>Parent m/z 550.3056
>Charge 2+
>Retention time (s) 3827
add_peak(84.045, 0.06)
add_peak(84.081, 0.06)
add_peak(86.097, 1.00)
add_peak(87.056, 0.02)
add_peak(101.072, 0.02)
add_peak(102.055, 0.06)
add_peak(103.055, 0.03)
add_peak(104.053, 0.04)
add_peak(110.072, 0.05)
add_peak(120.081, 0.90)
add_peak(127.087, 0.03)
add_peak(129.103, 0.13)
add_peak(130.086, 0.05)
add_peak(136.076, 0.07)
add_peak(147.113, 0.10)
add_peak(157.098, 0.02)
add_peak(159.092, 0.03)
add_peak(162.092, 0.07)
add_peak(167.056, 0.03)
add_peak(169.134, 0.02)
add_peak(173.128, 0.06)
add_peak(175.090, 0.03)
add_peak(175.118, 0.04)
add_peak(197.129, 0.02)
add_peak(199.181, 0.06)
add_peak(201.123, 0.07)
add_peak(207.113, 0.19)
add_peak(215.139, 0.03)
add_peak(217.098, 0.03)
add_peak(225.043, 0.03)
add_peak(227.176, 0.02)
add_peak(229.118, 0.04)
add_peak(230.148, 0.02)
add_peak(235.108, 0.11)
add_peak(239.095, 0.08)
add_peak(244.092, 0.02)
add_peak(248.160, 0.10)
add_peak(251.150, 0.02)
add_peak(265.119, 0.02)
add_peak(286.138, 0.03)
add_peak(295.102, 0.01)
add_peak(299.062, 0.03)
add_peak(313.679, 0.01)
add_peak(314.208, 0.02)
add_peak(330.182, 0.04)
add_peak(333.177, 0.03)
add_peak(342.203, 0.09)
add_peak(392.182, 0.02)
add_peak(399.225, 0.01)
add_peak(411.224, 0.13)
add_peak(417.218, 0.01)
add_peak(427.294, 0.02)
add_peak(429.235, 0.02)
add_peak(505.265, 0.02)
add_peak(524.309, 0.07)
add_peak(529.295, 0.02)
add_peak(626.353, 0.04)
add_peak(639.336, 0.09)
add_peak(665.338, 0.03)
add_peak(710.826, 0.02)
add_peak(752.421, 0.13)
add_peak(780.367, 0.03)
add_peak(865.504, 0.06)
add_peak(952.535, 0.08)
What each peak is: K-NH3 immonium 84.08; L/I immonium 86.10; F immonium 120.08; y1-H2O 129.10; y1-NH3 130.09; Y immonium 136.08; y1 147.11; SI-CO internal 173.13; IL-CO internal 199.18; SI internal 201.12; a2 207.11; b2-H2O 217.10; IL internal 227.18; LD internal 229.12; y2-H2O 230.15; b2 235.11; y2 248.16; YT internal 265.12; SIL internal 314.21; b3-H2O 330.18; ILD internal 342.20; DIY internal 392.18; y3 411.22; SILD internal 429.24; LDIY internal 505.27; y4 524.31; y5 639.34; y6 752.42; y7 865.50; y8 952.54
Sequence: FSILDIYTK (prob. 0.99)
Precursor error: +0.5 ppm | Backbone bonds with an ion: 8 of 8 | Precursor neutral mass: 1098.597 Da | Stretches of unproven order: none

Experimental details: Enzyme used for proteolysis: trypsin. Fragmentation was done with HCD.